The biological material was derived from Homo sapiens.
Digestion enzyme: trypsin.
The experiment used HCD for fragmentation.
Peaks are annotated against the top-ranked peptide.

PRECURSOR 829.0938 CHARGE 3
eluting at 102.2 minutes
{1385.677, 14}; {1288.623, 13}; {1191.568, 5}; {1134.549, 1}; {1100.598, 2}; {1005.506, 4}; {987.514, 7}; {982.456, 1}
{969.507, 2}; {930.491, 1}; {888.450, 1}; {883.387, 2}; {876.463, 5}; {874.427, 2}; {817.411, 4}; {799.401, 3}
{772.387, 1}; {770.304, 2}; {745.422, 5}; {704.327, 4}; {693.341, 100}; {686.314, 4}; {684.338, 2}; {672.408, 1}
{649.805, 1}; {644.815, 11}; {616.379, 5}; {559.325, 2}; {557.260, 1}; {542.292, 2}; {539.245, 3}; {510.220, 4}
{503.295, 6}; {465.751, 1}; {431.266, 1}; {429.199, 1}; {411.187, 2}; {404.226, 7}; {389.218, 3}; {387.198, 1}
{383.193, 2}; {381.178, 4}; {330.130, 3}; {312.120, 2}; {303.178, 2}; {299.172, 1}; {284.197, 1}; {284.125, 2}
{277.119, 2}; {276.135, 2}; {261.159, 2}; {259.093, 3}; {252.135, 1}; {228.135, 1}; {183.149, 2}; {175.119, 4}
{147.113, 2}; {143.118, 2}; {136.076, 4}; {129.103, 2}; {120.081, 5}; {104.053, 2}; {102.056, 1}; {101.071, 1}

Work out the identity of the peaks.
175.119 is y1 +R | 303.178 is y2 +Q | 404.226 is y3 +T | 503.295 is y4 +V | 616.379 is y5 +L | 745.422 is y6 +E | 876.463 is y7 +M | 1005.506 is y8 +E | 1134.549 is y9 +E | 1191.568 is y10 +G | 1288.623 is y11 +P | 644.815 is y11^2+ | 1385.677 is y12 +P | 693.341 is y12^2+ | 259.093 is b2 +EE | 330.130 is b3 +A | 429.199 is b4 +V | 557.260 is b5 +Q | 704.327 is b6 +F | 817.411 is b7 +L | 930.491 is b8 +L | 987.514 is b9 +G | 1100.598 is b10 +L | 387.198 is y3-17 | 684.338 is y12-18^2+ | 312.120 is b3-18 | 411.187 is b4-18 | 539.245 is b5-18 | 686.314 is b6-18 | 799.401 is b7-18 | 969.507 is b9-18 | 102.056 is a1 | 228.135 is internal VQ | 252.135 is internal PPG | 261.159 is internal FL | 276.135 is internal QF | 284.125 is internal PGE | 284.197 is internal LLG | 299.172 is internal AVQ | 381.178 is internal PPGE | 389.218 is internal QFL | 431.266 is internal FLLG | 510.220 is internal PPGEE | 101.071 is immonium Q | 104.053 is immonium M | 120.081 is immonium F

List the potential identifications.
1) EEAVQFLLGLPPGEEMELVTQR (99%)

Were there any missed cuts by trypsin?
No missed sites.

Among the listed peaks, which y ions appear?
y1, y2, y3, y4, y5, y6, y7, y8, y9, y10, y11 and y12.